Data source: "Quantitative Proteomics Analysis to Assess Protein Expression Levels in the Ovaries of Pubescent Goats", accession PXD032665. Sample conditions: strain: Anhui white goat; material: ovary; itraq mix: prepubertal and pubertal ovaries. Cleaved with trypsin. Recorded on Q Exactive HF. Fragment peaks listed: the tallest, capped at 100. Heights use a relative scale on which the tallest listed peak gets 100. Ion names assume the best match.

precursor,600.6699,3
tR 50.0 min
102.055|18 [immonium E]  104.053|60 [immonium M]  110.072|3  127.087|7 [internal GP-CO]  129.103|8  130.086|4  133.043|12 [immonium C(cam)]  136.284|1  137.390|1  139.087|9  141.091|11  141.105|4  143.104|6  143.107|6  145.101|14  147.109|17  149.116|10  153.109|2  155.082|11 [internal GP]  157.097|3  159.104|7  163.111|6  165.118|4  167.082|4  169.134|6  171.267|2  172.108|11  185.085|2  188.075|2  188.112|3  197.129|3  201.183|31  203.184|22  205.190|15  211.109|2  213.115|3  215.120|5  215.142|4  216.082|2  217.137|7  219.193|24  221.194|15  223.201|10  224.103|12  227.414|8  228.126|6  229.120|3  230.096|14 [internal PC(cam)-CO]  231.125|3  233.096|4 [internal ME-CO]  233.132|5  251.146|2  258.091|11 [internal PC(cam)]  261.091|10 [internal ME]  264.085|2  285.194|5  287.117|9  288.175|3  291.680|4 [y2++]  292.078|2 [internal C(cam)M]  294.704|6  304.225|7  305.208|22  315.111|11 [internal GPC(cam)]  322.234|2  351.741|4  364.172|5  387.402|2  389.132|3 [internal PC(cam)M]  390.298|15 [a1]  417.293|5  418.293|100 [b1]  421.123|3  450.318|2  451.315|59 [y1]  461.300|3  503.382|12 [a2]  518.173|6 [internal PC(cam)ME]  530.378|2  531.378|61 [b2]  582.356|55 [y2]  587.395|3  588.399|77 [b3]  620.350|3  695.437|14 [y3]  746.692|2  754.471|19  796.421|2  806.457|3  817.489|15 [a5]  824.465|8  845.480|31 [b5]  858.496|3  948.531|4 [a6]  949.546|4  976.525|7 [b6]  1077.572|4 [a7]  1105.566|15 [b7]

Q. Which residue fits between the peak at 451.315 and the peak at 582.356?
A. Taking the difference yields 131.041, in agreement with methionine (M), residue mass 131.040.

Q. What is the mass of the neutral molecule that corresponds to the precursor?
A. First m/z − 1.00728, then × 3: 1798.988 Da.

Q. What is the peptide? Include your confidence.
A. (itraq8)-LLGPC(cam)MEIMK(itraq8)
How sure: confident

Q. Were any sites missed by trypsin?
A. No missed sites.

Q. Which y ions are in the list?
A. y1, y2 and y3.

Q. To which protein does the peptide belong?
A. Cyclic nucleotide-binding domain-containing protein (A0A8C2QUH0), residues 383 to 392 (shared; other genes: 5).

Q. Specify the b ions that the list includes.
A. b1, b2, b3, b5, b6 and b7.